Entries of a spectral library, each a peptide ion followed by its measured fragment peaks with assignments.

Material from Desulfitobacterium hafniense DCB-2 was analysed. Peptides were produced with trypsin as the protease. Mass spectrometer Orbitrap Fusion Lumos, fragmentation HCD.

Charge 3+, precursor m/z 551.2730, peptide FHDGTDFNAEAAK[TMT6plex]
```text
102.056:24 (imm E)
110.072:31 (imm H)
120.082:135 (imm F)
134.077:37
152.088:59
160.121:26
162.137:52
173.094:19
175.121:21
178.104:38
178.249:20
178.256:24
201.089:28
202.169:68
220.179:25
230.164:26
230.172:81 (cleaved tag)
248.175:29
250.210:151
253.095:22
257.142:23 (a2)
260.194:28
262.121:21
265.201:65
268.110:39
278.205:525
281.215:23
285.137:110 (b2)
288.137:19
288.205:22
296.215:17
306.200:310
343.192:27
371.260:399
376.279:199 (y1)
388.243:18
399.255:875
400.165:28 (b3)
401.262:44
403.272:33
430.270:999
433.280:30
434.289:26
447.316:247 (y2)
452.783:34
509.326:18
518.354:270 (y3)
523.312:19
526.194:31
530.308:37
573.847:19
574.349:24
629.386:23 (y4-H2O)
647.397:84 (y4)
655.252:23 (b6-H2O)
673.263:136 (b6)
695.389:22
695.891:23
718.435:30 (y5)
792.336:23 (a7)
820.332:71 (b7)
934.375:58 (b8)
1005.413:26 (b9)
1006.416:28 (b9 isotope)
```
ID confidence: almost certain, 99%

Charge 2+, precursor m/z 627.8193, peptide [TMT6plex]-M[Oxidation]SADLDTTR
```text
101.420:37
110.072:75
110.236:42
111.635:49
116.072:64
120.552:53
121.604:57
135.539:60
136.469:54
143.746:59
149.395:59
167.380:64
167.546:61
173.792:54
175.120:486 (y1)
178.250:701
178.256:478
186.114:68
207.794:75
224.772:62
230.172:601 (cleaved tag)
233.782:79
234.671:92
249.036:67
259.143:110 (y2-NH3)
302.280:73
313.245:78
328.133:81
333.192:103
346.230:89
376.279:158
377.217:484 (y3)
405.304:76
453.898:77
468.037:76
480.583:80
490.812:74
497.689:68
514.173:86
573.807:189
586.309:381 (b4-CH4SO)
595.819:999 (precursor-CH4SO++)
605.330:401 (y5)
737.588:97
791.397:193 (y7)
814.420:434 (b6-CH4SO)
878.426:297 (b6)
911.397:79
961.466:179 (b7-H2O)
1032.503:227
1035.510:165
```
ID confidence: almost certain, 98%